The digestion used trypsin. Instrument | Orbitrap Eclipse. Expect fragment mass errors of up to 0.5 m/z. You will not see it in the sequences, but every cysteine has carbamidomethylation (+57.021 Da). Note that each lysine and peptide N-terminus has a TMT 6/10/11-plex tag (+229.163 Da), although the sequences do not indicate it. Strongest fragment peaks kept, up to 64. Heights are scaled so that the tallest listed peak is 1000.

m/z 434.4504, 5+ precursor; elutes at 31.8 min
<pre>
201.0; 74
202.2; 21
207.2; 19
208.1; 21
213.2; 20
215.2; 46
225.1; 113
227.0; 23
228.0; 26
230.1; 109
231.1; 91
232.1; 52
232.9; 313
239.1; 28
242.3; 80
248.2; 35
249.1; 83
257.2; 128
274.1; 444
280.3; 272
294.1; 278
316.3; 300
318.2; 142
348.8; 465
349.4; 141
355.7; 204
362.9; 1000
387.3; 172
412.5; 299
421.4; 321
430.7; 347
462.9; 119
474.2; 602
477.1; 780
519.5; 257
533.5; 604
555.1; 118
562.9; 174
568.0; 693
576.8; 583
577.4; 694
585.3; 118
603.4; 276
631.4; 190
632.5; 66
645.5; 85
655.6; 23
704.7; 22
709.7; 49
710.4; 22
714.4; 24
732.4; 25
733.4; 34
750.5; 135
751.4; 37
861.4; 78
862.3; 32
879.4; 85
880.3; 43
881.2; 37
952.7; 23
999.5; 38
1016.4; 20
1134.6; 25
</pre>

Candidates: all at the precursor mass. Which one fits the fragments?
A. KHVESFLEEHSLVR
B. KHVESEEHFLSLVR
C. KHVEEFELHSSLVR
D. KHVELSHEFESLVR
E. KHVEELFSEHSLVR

D, KHVELSHEFESLVR.

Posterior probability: 0.99
Fragment matches: y2-NH3 257.2 | y2 274.1 | b1²⁺ 294.1 | b2²⁺ 362.9 | y3 387.3 | b3²⁺ 412.5 | y4 474.2 | b4²⁺ 477.1 | b5²⁺ 533.5 | b6²⁺ 576.8 | y5-H2O 585.3 | y5 603.4 | b7²⁺ 645.5 | y6-H2O 732.4 | y6-NH3 733.4 | y6 750.5 | y6 iso1 751.4 | y7 879.4 | y7 iso1 880.3 | b4 952.7 | y8-NH3 999.5 | y8 1016.4 | b6-H2O 1134.6